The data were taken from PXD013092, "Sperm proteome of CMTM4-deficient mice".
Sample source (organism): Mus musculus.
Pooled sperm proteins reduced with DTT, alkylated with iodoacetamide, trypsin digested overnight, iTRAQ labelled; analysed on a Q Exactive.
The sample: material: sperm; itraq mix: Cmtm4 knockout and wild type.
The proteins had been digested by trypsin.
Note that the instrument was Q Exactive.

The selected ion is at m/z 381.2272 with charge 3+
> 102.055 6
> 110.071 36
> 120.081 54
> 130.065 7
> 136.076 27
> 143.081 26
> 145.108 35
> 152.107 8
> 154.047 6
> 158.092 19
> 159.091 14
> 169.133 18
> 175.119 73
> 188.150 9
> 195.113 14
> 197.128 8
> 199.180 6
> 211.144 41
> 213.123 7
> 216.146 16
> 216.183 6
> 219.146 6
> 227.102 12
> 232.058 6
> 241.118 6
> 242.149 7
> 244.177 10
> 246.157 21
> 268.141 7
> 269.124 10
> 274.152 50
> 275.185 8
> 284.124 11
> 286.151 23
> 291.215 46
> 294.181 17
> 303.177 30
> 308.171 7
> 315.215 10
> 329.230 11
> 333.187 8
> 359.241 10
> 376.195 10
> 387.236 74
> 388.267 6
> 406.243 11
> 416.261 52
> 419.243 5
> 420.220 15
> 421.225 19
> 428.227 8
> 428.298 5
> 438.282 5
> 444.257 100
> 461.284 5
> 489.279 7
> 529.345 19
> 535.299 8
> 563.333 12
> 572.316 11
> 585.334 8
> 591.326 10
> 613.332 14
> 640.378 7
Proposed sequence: (itraq4)-ELPELLQR [99%]
Modifications: an iTRAQ 4-plex tag on the N-terminus
Elemental formula: C48[13C]3H88N13[15N]O15
Precursor mass error: -2.3 ppm
Explained intensity: 38%
Backbone bonds with an ion: 6 of 7
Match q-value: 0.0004
Source protein: Programmed cell death 6-interacting protein (Pdcd6ip, Q9WU78)
Observed mass: 1140.660 Da
Peak identities: E immonium at 102.06, cleaved tag at 145.11, y1-NH3 at 158.09, y1 at 175.12, a1 at 246.16, b1 at 274.15, y2-NH3 at 286.15, y2 at 303.18, a2 at 359.24, b2 at 387.24, y3 at 416.26, y4 at 529.35, a4 at 585.33, b4 at 613.33, y5-H2O at 640.38